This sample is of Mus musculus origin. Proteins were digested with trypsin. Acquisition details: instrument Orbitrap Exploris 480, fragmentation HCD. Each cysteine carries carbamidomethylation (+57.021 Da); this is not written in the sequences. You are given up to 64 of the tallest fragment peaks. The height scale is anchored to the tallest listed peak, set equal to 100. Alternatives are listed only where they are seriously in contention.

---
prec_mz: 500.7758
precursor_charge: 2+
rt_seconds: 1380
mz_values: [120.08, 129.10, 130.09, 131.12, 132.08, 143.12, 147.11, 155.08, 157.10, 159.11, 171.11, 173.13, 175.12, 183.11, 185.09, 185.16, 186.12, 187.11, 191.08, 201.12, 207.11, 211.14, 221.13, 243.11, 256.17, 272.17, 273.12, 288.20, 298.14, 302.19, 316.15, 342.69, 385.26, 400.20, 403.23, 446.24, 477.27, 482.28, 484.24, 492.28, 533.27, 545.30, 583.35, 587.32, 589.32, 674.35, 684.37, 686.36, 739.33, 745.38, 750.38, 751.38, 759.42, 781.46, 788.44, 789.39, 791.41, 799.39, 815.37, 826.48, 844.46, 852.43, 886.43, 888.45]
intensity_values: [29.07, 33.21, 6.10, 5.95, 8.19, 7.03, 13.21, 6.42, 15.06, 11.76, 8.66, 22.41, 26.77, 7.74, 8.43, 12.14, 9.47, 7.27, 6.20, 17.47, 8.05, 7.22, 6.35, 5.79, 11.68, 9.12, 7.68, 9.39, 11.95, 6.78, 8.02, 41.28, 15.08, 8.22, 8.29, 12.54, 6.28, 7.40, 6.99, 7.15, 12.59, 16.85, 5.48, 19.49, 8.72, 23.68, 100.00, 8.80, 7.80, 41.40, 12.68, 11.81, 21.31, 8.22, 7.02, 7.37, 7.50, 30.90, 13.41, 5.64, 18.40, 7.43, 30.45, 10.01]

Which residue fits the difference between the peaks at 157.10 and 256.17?
The gap equals 99.07 and corresponds to valine (V), which has a residue mass of 99.07.

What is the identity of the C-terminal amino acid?
Arginine (R)

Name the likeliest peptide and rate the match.
GVVAEVAAER (99%)

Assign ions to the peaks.
y7 745.38, a2 129.10, y1 175.12, y6 674.35, y8 844.46, y5 545.30, b2 157.10, y4 446.24, b3 256.17
Further peaks fit a co-eluting peptide: LSDPSDLPR [z=2] - b2 201.12, y2 272.17, b3 316.15, y5 587.32, y6 684.37, y7 799.39, y8 886.43